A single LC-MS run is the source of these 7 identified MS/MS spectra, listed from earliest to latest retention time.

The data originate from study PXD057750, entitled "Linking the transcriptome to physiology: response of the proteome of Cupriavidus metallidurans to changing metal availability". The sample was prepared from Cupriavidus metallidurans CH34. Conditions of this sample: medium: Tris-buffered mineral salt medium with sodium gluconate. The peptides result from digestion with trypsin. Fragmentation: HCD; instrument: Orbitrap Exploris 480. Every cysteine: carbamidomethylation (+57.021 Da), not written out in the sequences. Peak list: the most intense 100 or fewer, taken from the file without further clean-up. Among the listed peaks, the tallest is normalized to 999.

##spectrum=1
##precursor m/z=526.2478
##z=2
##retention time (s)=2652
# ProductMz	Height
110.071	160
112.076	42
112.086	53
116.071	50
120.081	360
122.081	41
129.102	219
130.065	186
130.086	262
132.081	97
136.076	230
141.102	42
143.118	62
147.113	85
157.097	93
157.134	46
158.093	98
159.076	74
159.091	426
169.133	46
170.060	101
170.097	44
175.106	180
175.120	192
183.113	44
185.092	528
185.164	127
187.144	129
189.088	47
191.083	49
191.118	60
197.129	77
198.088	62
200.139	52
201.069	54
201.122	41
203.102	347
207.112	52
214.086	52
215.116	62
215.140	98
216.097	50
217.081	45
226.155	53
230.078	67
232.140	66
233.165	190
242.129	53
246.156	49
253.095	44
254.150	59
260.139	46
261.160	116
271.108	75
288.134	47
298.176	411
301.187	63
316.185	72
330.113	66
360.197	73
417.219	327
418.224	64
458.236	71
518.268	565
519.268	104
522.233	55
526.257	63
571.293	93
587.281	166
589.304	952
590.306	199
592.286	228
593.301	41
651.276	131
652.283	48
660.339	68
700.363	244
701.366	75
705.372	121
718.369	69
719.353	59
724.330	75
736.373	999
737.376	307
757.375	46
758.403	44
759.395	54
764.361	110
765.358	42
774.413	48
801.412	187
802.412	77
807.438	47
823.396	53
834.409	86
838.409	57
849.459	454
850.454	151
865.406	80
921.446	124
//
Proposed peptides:
- WTIEEM[+15.9949]AR [90%]
Modified residues: oxidation on M6 | Share of listed intensity explained: 16% | Protein: DNA topoisomerase 4 subunit A (parC, Q1LKD0)
Peak assignments: R-17 immonium (112.086); y1-17 (158.093); W immonium (159.091); y1 (175.120); y2 (246.156); a2 (260.139); b2 (288.134); y4-64 (458.236); y4 (522.233); y5-64 (587.281); y5 (651.276); y5 M+1 (652.283); y6-64 (700.363); y6-64 M+1 (701.366); y6 (764.361); y6 M+1 (765.358); y7-64 (801.412); y7-64 M+1 (802.412); y7 (865.406)
Probable second peptide in the scan: TTLFATGGAGR (2+, m/z 526.28): b2 (203.102); y2 (232.140); b3 (316.185); y4 (360.197); y5 (417.219); y6 (518.268); y7 (589.304); y8 (736.373); y9 (849.459)

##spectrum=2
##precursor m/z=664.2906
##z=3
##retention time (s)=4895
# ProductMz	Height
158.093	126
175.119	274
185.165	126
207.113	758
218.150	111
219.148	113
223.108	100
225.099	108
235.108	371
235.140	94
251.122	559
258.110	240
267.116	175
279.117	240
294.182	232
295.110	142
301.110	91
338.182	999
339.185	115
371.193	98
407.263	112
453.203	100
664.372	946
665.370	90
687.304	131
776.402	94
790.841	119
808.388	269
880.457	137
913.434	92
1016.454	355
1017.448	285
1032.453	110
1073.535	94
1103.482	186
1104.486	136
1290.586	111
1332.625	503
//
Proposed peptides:
- M[+15.9949]FVWGNHSPTMYADYR [90%]
Modified residues: oxidation on M1 | Share of listed intensity explained: 32% | Protein: Malate dehydrogenase (mdh, Q1LKG0)
Peak assignments: y1-17 (158.093); y1 (175.119); a2 (267.116); b2 (295.110); y2 (338.182); y2 M+1 (339.185); y3 (453.203); y5 (687.304); y13-17^2+ (790.841); y8 (1016.454); y9 (1103.482); y9 M+1 (1104.486)

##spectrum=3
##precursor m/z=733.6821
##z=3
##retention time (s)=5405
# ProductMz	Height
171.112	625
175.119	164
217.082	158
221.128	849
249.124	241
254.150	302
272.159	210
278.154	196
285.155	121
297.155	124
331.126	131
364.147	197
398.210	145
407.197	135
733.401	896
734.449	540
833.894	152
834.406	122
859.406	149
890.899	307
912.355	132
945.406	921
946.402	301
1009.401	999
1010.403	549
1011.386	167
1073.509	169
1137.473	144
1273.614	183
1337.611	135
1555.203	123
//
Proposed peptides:
- GITFDTGGISLKPGEGM[+15.9949]DEMK [90%]
Modified residues: oxidation on M17 | Share of listed intensity explained: 68% | Protein: Probable cytosol aminopeptidase (pepA, Q1LJJ6)
Peak assignments: b2 (171.112); internal DT (217.082); internal TF-28 (221.128); internal TF (249.124); b3-18 (254.150); b3 (272.159); y2 (278.154); internal DTGG (331.126); y3 (407.197); y17^2+ (890.899); y8 (912.355); y9-64 (945.406); y9-64 M+1 (946.402); y9 (1009.401); y9 M+1 (1010.403); y10 (1137.473); y12-64 (1273.614); y12 (1337.611)

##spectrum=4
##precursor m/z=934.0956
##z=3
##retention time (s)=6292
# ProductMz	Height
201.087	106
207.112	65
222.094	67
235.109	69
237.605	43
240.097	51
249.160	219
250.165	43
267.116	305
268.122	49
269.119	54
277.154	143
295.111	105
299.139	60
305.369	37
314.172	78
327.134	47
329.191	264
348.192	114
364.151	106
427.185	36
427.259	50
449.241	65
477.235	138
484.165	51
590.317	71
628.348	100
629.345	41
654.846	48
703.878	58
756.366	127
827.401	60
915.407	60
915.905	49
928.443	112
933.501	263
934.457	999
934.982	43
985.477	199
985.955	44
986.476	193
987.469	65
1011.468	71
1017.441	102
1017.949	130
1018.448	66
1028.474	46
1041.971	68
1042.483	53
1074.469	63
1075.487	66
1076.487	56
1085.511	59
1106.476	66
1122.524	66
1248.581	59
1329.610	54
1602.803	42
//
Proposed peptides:
- IYAELIGFGM[+15.9949]SGDAFHM[+15.9949]TAPNTDGPR [90%]
Modified residues: oxidation on M10 and oxidation on M17 | Share of listed intensity explained: 28% | Protein: 3-oxoacyl-[acyl-carrier-protein] synthase 2 (fabF, Q1LKM3)
Peak assignments: a2 (249.160); a2 M+1 (250.165); b2 (277.154); internal AEL (314.172); y3 (329.191); b3 (348.192); internal YAE (364.151); y4-17 (427.185); a4 (449.241); b4 (477.235); b5 (590.317); y7 (756.366); y8 (827.401); y9 (928.443); y10 (1075.487); y10 M+1 (1076.487)

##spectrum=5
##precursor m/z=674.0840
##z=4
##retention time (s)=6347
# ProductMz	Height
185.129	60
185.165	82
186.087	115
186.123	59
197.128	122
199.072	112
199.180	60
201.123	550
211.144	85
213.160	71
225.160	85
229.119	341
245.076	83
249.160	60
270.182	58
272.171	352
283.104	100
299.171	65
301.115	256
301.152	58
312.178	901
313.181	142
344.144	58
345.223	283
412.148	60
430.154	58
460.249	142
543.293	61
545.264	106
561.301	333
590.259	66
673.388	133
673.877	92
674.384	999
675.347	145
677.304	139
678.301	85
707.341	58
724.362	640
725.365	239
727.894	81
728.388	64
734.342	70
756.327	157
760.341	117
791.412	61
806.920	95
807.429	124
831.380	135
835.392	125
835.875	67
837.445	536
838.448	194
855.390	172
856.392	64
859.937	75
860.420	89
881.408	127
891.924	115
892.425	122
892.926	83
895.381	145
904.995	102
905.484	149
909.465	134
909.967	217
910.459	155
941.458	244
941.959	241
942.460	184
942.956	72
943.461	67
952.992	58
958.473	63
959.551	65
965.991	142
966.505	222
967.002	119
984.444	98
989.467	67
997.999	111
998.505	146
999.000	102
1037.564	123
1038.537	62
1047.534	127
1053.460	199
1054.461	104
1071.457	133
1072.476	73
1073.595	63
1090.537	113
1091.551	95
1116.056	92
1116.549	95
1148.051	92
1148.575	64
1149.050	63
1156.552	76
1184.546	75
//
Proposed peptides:
- AVVEDGQIVIRPMNYLAM[+15.9949]SYDHR [98%]
Modified residues: oxidation on M18 | Share of listed intensity explained: 28% | Protein: Dihydrolipoyllysine-residue succinyltransferase component of 2-oxoglutarate dehydrogenase complex (sucB, Q1LLP8)
Peak assignments: b3 (270.182); y2 (312.178); y2 M+1 (313.181); y4 (590.259); y5 (677.304); y5 M+1 (678.301); y6-64 (760.341); y7-64 (831.380); y13^2+ (835.392); y14^2+ (891.924); y14^2+ M+1 (892.425); y14^2+ M+2 (892.926); y7 (895.381); y15-64^2+ (909.465); y15-64^2+ M+1 (909.967); y15^2+ (941.458); y15^2+ M+1 (941.959); y15^2+ M+2 (942.460); y15^2+ M+3 (942.956); y16^2+ (997.999); y16^2+ M+1 (998.505); y16^2+ M+2 (999.000); y18^2+ (1090.537); y19-64^2+ (1116.056); y19-64^2+ M+1 (1116.549); y19^2+ (1148.051)

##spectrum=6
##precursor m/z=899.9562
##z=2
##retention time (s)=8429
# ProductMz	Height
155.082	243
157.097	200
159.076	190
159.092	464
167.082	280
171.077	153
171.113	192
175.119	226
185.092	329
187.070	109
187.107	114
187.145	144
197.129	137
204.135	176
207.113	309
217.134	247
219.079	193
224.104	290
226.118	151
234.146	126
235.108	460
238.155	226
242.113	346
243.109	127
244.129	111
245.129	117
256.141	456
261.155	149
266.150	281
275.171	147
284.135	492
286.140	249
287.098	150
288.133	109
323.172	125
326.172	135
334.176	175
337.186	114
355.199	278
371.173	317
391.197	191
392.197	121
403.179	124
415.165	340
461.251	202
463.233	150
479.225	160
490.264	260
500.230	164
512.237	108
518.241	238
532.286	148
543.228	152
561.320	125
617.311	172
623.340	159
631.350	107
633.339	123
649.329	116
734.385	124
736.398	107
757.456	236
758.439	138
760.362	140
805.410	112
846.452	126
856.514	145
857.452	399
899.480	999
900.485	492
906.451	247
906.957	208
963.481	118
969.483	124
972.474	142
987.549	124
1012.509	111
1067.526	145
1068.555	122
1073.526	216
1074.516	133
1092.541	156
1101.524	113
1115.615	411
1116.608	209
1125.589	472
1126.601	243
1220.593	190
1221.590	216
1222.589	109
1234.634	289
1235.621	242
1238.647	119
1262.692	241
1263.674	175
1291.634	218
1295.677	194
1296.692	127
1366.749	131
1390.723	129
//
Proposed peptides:
- [-17.0265]-QIPSVAFTDPEVAWAGK [99%]
Modified residues: cyclisation to pyroglutamate on the N-terminus | Share of listed intensity explained: 17% | Protein: Dihydrolipoyl dehydrogenase (lpdA, Q1LP41)
Peak assignments: W immonium (159.092); y2-17 (187.107); a2 (197.129); y2 (204.135); b2-18 (207.113); y3 (275.171); b4-18 (391.197); y4 (461.251); b5-18 (490.264); y5 (532.286); y6 (631.350); y8 (857.452); y9 (972.474); y10 (1073.526); y11 (1220.593); y12 (1291.634)
Probable second peptide in the scan: EWM[+15.9949]DQQGLDMLLGGTNSATGLAMNK (3+, m/z 899.75): y2 (261.155); y3 (392.197); y4 (463.233); y6 (633.339); y7 (734.385); y13 (1221.590)

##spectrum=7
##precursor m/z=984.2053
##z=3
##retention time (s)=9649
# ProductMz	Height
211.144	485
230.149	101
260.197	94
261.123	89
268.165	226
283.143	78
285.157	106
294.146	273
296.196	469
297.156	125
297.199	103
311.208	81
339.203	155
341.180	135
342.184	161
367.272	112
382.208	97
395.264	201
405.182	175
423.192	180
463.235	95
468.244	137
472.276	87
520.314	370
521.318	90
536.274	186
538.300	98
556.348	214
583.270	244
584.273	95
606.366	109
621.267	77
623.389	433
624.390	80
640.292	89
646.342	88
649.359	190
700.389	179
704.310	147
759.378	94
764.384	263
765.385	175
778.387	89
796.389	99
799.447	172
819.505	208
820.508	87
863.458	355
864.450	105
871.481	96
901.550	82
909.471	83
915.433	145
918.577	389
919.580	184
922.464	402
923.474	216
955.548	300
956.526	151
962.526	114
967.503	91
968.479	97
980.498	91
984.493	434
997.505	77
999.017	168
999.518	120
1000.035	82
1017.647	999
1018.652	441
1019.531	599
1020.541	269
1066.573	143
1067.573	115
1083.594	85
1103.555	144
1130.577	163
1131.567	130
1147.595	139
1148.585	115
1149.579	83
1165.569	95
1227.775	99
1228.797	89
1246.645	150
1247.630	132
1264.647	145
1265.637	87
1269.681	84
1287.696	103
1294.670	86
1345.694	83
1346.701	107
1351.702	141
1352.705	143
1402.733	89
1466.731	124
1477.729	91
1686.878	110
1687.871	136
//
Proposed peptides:
- LKANPVPVVVPIGAEDGFQGVVDLLEM[+15.9949]K [99%]
Modified residues: oxidation on M27 | Share of listed intensity explained: 56% | Protein: Elongation factor G 1 (fusA1, Q1LI29)
Peak assignments: y2-64 (230.149); internal PIG (268.165); internal QGV (285.157); y2 (294.146); b3-17 (296.196); b3-17 M+1 (297.199); internal PIGA (339.203); internal ANPV (382.208); internal VPVV (395.264); y3-18 (405.182); y3 (423.192); internal PIGAE (468.244); y4-64 (472.276); y4 (536.274); internal PIGAED (583.270); internal PIGAED M+1 (584.273); b6-17 (606.366); b6 (623.389); b6 M+1 (624.390); y5 (649.359); y6-64 (700.389); y6 (764.384); y6 M+1 (765.385); b8 (819.505); b8 M+1 (820.508); y7 (863.458); b9-17 (901.550); b9 (918.577); b9 M+1 (919.580); y9-64 (955.548); y8 (962.526); b10 (1017.647); b10 M+1 (1018.652); y9 (1019.531); y9 M+1 (1020.541); y10-17 (1130.577); y10 (1147.595); b12 (1227.775); y12-64 (1287.696); y11 (1294.670); y26-17^2+ (1346.701); y12 (1351.702); y12 M+1 (1352.705); b27^2+ (1402.733); y13 (1466.731)